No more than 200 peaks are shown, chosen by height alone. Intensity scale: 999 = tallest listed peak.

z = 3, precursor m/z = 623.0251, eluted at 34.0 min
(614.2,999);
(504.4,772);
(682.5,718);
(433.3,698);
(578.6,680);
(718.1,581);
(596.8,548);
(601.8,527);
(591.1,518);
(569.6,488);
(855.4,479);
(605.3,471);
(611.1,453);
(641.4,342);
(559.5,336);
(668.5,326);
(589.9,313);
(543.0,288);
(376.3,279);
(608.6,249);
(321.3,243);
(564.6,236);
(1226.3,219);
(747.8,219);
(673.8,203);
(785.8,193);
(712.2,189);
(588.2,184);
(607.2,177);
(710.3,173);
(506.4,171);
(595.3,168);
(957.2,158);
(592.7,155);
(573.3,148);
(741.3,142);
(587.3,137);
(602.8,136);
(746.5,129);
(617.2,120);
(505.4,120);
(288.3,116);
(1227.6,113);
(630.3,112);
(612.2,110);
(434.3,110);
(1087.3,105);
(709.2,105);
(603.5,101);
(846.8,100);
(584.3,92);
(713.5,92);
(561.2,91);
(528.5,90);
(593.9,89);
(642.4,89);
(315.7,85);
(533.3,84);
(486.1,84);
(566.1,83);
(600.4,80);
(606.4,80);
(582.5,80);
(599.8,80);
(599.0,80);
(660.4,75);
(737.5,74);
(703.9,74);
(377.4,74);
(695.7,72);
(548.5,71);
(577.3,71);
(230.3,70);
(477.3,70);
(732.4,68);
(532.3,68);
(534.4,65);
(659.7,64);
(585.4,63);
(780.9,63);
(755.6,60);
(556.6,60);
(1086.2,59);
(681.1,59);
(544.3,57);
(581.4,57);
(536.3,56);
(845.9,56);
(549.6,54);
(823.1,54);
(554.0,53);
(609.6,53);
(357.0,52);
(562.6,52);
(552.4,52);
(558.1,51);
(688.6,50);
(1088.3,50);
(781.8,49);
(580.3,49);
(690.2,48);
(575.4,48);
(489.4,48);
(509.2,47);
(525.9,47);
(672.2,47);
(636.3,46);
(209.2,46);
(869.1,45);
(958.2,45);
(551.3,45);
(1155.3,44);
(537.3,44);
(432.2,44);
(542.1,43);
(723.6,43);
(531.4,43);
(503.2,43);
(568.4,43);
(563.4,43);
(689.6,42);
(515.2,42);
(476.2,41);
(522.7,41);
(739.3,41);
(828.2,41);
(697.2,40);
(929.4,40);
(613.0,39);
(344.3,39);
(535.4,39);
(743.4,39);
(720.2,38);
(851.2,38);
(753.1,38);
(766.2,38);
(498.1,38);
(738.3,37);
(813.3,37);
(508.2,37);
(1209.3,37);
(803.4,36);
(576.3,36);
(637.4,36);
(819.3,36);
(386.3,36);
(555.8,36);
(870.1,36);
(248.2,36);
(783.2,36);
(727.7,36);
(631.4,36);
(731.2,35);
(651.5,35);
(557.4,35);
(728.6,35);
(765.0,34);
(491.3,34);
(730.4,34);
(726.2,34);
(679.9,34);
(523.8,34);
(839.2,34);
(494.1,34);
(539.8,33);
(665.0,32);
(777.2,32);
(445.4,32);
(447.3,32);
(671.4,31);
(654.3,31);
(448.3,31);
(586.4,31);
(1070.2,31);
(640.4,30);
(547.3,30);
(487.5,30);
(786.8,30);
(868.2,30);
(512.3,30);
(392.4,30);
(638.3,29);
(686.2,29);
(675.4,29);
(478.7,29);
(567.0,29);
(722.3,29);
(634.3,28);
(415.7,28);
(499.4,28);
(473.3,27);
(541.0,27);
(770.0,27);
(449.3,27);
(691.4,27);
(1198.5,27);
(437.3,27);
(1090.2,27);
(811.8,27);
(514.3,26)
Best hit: [+229.1629]-REDLLNNAAHAGK[+229.1629]
Est. probability: 99%
PTMs: a TMT 6/10/11-plex tag on the N-terminus and a TMT 6/10/11-plex tag on K13 | Molecular formula: C74[13C]8H137N23[15N]2O24 | Mass error: +3.1 ppm | Share of listed intensity explained: 32% | Protein match: 4-aminobutyrate aminotransferase, mitochondrial (ABAT, P80404) | Precursor neutral mass: 1866.053 Da | Order not fixed by the main ion series: E2-D3
Fragment assignments:
mz,ion
315.7,b3++
321.3,y4++
376.3,y1+
377.4,y1+ isotope
433.3,y2+
434.3,y2+ isotope
486.1,b6++
504.4,y3+
505.4,y3+ isotope
506.4,y8++
543.0,b7++
578.6,b8++
614.2,b9++
617.2,prec-H2O+++
630.3,b3+
631.4,b3+ isotope
641.4,y4+
642.4,y4+ isotope
682.5,b10++
709.2,b11-H2O++
718.1,b11++
741.3,y12++
743.4,b4+
746.5,b12++

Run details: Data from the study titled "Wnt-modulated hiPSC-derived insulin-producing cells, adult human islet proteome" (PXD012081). Origin (species): Homo sapiens. Sample conditions: run type: fraction series; material: hiPSC-derived pancreatic endocrine cells and adult pancreatic islets (mixed in TMT pool); extract: basic pH reversed-phase peptide fraction. Protease used: trypsin. Instrument = Orbitrap Fusion; fragmentation = CID. Fragment masses are of low resolution, good to about 0.5 m/z.